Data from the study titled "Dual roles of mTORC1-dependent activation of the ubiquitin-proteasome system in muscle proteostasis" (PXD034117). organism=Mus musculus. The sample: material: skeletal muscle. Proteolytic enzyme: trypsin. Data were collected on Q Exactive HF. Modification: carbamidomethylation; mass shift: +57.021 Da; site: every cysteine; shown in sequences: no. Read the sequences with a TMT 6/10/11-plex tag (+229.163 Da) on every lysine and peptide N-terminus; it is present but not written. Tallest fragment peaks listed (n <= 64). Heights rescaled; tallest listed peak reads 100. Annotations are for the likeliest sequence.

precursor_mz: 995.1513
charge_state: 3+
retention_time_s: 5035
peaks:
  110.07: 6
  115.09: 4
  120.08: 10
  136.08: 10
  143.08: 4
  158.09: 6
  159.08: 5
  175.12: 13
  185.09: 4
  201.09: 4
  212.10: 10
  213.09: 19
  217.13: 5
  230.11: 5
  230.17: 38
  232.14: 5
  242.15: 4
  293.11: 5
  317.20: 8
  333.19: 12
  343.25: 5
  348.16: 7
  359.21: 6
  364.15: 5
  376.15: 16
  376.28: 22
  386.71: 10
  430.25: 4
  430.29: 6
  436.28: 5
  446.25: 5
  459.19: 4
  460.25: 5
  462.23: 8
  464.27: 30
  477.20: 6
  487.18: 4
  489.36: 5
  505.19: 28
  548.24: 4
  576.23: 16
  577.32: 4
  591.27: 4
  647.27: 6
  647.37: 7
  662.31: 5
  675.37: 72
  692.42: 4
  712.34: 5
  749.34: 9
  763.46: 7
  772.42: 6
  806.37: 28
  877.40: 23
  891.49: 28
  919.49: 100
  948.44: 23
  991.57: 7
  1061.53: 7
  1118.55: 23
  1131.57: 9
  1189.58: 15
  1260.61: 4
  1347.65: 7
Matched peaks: 175.12 y1; 232.14 y2; 333.19 y3; 462.23 y4; 591.27 y5; 662.31 y6; 749.34 y7; 806.37 y8; 877.40 y9; 948.44 y10; 1061.53 y11; 1118.55 y12; 1189.58 y13; 1260.61 y14; 1347.65 y15; 317.20 b1; 464.27 b2; 675.37 b4; 772.42 b5; 919.49 b6; 1131.57 b8; 158.09 y1-NH3; 436.28 a2; 647.37 a4; 891.49 a6; 115.09 int. AA-CO; 143.08 int. AA; 159.08 int. AS; 185.09 int. PD-CO; 201.09 int. EA; 212.10 int. PN; 213.09 int. PD; 230.11 int. AAS; 242.15 int. AGL; 293.11 int. YE; 364.15 int. YEA; 376.15 int. PDY; 505.19 int. PDYE; 576.23 int. PDYEA; 647.27 int. PDYEAA; 120.08 F immonium; 136.08 Y immonium; 230.17 intact tag
Rank 1: SFPNPFPDYEAAASAAGLAAGSAEETGR
Conf.: 99%
Other contenders: -
Mods: only the fixed ones
Intensity explained: 83%
Bonds covered: 21 of 27
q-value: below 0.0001
From protein: LanC-like protein 2 (Lancl2, Q9JJK2)
Protein positions: 22-49
Organism: Mus musculus
Observed mass: 2982.432 Da
Order not fixed by the main ion series: P3-N4, P7-D8, Y9-A13